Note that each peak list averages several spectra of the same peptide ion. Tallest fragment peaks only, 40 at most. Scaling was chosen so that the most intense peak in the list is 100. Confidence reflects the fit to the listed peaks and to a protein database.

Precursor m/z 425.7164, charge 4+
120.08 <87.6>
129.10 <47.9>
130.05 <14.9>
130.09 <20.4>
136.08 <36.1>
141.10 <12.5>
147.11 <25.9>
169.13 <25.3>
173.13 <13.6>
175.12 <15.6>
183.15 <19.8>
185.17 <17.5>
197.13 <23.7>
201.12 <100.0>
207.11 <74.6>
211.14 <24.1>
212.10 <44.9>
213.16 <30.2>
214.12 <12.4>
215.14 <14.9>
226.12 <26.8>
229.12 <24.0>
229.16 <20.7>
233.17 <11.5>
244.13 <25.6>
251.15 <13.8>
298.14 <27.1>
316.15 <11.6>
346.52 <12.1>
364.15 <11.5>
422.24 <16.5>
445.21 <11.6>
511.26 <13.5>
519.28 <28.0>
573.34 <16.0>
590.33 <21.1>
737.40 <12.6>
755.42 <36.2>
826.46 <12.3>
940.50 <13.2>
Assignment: DISFEAPNAPHVFQK
Posterior probability: 0.99
Modifications: none | Molecular formula: C78H114N20O23 | Monoisotopic mass: 1698.8366 Da | Intensity explained: 52% | Cleavages seen: 8 of 14 | Order not fixed by the main ion series: D1-I2, F4-A6, P10-V12, F13-Q14
Peak labels: 120.08: imm. F | 129.10: y1-H2O | 130.09: y1-NH3 | 147.11: y1 | 201.12: a2 | 212.10: int. PN | 229.12: b2 | 298.14: b3-H2O | 316.15: b3 | 346.52: y9(3+) | 364.15: int. SFE | 422.24: y3 | 445.21: b4-H2O | 519.28: y9(2+) | 755.42: y6 | 826.46: y7 | 940.50: y8

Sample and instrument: Taxonomy: Escherichia coli. Fragmentation was carried out by HCD.